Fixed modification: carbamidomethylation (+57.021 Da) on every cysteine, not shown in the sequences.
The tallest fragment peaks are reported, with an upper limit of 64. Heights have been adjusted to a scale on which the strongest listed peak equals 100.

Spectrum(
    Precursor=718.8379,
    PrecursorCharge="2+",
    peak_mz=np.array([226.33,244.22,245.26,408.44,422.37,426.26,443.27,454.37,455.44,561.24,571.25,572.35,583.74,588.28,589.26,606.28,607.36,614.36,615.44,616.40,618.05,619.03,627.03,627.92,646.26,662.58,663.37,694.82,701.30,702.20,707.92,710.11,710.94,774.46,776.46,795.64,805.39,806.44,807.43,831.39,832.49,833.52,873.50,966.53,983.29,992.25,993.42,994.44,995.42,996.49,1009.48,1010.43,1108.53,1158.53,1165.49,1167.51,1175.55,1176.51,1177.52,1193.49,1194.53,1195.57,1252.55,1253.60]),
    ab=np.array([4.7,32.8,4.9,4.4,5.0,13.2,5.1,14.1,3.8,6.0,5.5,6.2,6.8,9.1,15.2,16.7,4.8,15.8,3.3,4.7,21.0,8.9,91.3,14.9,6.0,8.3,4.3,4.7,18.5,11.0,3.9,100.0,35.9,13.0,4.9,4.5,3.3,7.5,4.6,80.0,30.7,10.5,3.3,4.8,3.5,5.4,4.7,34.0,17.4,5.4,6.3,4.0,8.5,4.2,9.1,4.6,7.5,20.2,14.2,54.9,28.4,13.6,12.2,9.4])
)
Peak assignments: y2 or a3 (244.22), b5-NH3 (426.26), b5 (443.27), y4 (454.37), y4 isotope (455.44), b6-H2O (588.28), b6-NH3 (589.26), b6 (606.28), b6 isotope (607.36), y5 (614.36), y5 isotope (615.44), y11++ (627.03), b7-NH3 (646.26), y12++ (662.58), precursor-H2O++ (710.11), y6 (774.46), b8-H2O (805.39), b8-NH3 (806.44), b8-NH3 isotope (807.43), y7 (831.39), y7 isotope (832.49), b9 (983.29), y8 (994.44), y8 isotope (995.42), y9 (1108.53), y10 (1165.49), b11-H2O (1175.55), b11-NH3 (1176.51), b11-NH3 isotope (1177.52), b11 (1193.49), b11 isotope (1194.53), y11 (1252.55), y11 isotope (1253.60)
Candidate: LASGNYGCCPIPK
How sure: 99%
Also possible: none
Precursor error: +1.7 ppm
Intensity explained: 74%
Bonds covered: 10 of 12
Precursor neutral mass: 1435.661 Da
Stretches of unproven order: P10-I11, P12-K13

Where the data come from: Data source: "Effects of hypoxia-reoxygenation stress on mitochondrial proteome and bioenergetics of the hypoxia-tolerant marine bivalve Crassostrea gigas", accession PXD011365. The sample material stems from Magallana gigas. Conditions of this sample: material: gill mitochondria; extract: phosphoprotein-enriched mitochondrial proteins. Proteins were subjected to digestion with trypsin. Fragment tolerance: 0.5 m/z.